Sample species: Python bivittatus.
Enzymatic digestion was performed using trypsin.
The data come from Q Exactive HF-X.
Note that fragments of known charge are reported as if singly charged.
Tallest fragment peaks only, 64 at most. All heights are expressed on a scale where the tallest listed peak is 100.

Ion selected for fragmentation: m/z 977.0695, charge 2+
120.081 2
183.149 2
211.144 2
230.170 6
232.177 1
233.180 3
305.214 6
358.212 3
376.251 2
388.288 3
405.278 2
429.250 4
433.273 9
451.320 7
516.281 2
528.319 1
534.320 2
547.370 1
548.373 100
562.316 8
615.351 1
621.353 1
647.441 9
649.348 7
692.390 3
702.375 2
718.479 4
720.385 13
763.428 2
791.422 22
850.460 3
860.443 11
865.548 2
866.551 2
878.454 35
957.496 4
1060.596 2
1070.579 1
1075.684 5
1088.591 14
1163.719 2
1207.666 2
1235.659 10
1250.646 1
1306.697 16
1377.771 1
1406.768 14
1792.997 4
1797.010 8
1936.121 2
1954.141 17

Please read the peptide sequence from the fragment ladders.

For precursor m/z 977.0695 and charge 2+: neutral mass 1952.124 Da.

With water plus a proton (19.018) as the starting point, the y ladder from the C-terminus reads:
y1 451.320: +432.302 = K(+304.21)
y2 548.373: +97.053 = P
y3 647.441: +99.068 = V
y4 718.479: +71.038 = A
y5 865.548: +147.069 = F
y7 1075.684: +210.136 = tentatively L/I + P, order unknown
The whole peptide (MH+) lies 877.45 above the last y ion, matching residues not identified by this step

b series from the N-terminal end, starting value H+ (1.007):
b1 433.273: +432.266 = Q with the terminal +304.21
b2 562.316: +129.043 = E
b3 649.348: +87.032 = S
b4 720.385: +71.037 = A
b5 791.422: +71.037 = A
b6 878.454: +87.032 = S
b8 1088.591: +210.137 = tentatively L/I + P, order unknown
b9 1235.659: +147.068 = F
b10 1306.697: +71.038 = A
From: last b ion; to: whole peptide (MH+ - H2O); difference: 628.42 = residues not identified by this step

What the steps support is [TMTpro]-QESAAS<210.137>FAVPK[TMTpro]; they leave the rest open.

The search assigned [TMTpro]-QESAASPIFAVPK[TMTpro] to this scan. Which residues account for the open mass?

210.137 = PI (calculated 210.137)
The peptide's calculated mass is 1952.123 Da.

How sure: near certain, 99%
Annotation:
548.373: y2
878.454: b6
791.422: b5
1306.697: b10
1088.591: b8
720.385: b4
860.443: b6-H2O
1235.659: b9
433.273: b1
647.441: y3
562.316: b2
451.320: y1
649.348: b3
305.214: tag ion
1075.684: y7
718.479: y4
429.250: internal-PIFA
957.496: b7-H2O
850.460: a6
692.390: a4
358.212: internal-PIF
183.149: internal-PI-CO
120.081: imm(F)
1060.596: a8
865.548: y5
211.144: internal-PI
1207.666: a9
405.278: a1
702.375: b4-H2O
534.320: a2
763.428: a5
528.319: internal-PIFAV
1070.579: b8-H2O
621.353: a3